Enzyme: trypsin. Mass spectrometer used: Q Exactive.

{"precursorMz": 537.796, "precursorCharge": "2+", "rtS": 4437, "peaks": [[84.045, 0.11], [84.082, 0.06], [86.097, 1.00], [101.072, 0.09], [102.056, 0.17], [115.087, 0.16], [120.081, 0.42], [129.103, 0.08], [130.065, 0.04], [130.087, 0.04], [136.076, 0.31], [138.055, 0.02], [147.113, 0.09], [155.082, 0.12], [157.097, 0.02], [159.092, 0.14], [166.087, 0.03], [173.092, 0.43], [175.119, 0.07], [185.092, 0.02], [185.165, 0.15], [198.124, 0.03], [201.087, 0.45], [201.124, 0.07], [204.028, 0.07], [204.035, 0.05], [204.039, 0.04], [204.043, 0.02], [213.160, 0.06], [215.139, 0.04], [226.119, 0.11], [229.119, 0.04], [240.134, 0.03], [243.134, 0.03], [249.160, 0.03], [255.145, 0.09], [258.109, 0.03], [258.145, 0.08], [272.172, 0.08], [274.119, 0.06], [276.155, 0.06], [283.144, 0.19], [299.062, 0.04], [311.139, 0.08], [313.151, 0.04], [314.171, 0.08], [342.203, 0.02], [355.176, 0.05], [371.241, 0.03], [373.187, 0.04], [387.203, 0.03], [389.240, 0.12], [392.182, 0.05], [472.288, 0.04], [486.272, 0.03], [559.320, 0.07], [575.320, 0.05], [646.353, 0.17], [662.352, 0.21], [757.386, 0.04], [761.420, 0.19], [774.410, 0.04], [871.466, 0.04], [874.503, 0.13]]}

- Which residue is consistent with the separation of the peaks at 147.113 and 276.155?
  Difference 129.042, in line with glutamate (E) (residue mass 129.043).

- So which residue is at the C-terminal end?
  K (lysine).

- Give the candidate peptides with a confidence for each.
  AEIVSWLEK (prob. 0.99)

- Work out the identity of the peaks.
  E-H2O immonium	84.05
K-NH3 immonium	84.08
L/I immonium	86.10
E immonium	102.06
y_1-H2O	129.10
y_1-NH3	130.09
y_1	147.11
W immonium	159.09
a_2	173.09
internal IV-CO	185.17
b_2	201.09
internal IV	213.16
internal EI-CO	215.14
internal EI	243.13
y_2-H2O	258.15
internal SW	274.12
y_2	276.16
b_3	314.17
internal EIV	342.20
internal VSW-H2O	355.18
internal VSW	373.19
internal SWL	387.20
y_3	389.24
internal IVSW	486.27
y_4	575.32
y_5	662.35
y_6	761.42
y_7	874.50

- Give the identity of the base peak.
  The peak at m/z 86.097 is L/I immonium: the immonium ion of leucine or isoleucine.

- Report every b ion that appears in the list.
  b2 and b3.

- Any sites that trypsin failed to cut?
  The peptide contains none.